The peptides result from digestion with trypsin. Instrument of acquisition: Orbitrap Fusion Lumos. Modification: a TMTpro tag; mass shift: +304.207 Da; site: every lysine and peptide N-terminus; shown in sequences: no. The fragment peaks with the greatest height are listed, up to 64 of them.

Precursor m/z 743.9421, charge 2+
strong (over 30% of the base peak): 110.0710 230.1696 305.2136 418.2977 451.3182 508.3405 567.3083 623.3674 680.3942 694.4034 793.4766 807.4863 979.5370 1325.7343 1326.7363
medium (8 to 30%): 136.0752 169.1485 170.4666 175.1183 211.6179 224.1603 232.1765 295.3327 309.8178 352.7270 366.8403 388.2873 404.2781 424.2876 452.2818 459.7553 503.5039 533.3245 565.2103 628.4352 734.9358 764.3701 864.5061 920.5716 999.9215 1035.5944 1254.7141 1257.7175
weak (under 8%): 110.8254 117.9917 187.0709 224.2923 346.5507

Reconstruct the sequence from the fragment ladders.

Precursor (2+) at m/z 743.9421: neutral mass 1485.870 Da.

Stepping through the y ions from the C-terminus, beginning from water plus a proton (19.018):
y1 451.3182: +432.3004 = K(+304.21)
y2 508.3405: +57.0223 = G
y3 623.3674: +115.0269 = D
y4 694.4034: +71.0360 = A
y5 807.4863: +113.0829 = L/I
y6 920.5716: +113.0853 = L/I
y7 1035.5944: +115.0228 = D
From the final y ion to the whole peptide (MH+): 451.28 = F with the terminal +304.21

b ladder, starting at 1.007 for a proton, read from the N-terminus:
b1 452.2818: +451.2745 = F with the terminal +304.21
b2 567.3083: +115.0265 = D
b3 680.3942: +113.0859 = L/I
b4 793.4766: +113.0824 = L/I
b5 864.5061: +71.0295 = A
b6 979.5370: +115.0309 = D
The gap from the last b ion to the whole peptide (MH+, less water) is 489.33, which corresponds to perhaps G + K(+304.21) (order unknown)

The peptide comes out as FDIIADGK, calculated mass 1485.869 Da. The masses do not tell L from I, so that choice is not read from the ladders.

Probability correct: 99%
Fragment assignments:
AD internal: 187.07
tag ion: 305.21
a1: 424.29
y1: 451.32
b1: 452.28
y2: 508.34
b2: 567.31
y3: 623.37
b3: 680.39
y4: 694.40
p-H2O++: 734.94
b4: 793.48
y5: 807.49
b5: 864.51
y6: 920.57
b6: 979.54
y7: 1035.59